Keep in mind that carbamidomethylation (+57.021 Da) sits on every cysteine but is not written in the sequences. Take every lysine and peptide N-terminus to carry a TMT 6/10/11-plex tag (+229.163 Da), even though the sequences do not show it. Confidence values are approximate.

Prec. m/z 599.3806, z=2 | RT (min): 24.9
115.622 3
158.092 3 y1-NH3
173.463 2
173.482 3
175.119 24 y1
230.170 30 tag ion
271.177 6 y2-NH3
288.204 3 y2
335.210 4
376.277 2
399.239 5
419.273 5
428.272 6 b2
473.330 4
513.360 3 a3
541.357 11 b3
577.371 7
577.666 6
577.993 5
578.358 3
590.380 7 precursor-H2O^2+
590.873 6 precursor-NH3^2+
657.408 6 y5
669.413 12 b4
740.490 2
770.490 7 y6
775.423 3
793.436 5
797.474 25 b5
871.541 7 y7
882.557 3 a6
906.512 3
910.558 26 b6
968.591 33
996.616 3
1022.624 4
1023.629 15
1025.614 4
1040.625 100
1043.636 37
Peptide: PTIQQLIR, probability 99%
Mods: only the fixed ones | Molecular formula: C51[13C]4H97N14[15N]O14 | Calculated monoisotopic mass: 1196.7444 Da | Mass error: +1.9 ppm | Matched intensity: 42% | Bonds covered: 7 of 7 | Protein match: Small ribosomal subunit protein uS12c (rps12, P14149) | Species: Chlamydomonas reinhardtii | Precursor neutral mass: 1196.747 Da

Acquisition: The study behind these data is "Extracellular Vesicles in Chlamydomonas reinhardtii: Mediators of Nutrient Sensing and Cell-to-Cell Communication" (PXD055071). Sample source (organism): Chlamydomonas reinhardtii. Proteins were digested with trypsin. MS instrument: Orbitrap Fusion | fragmentation: HCD.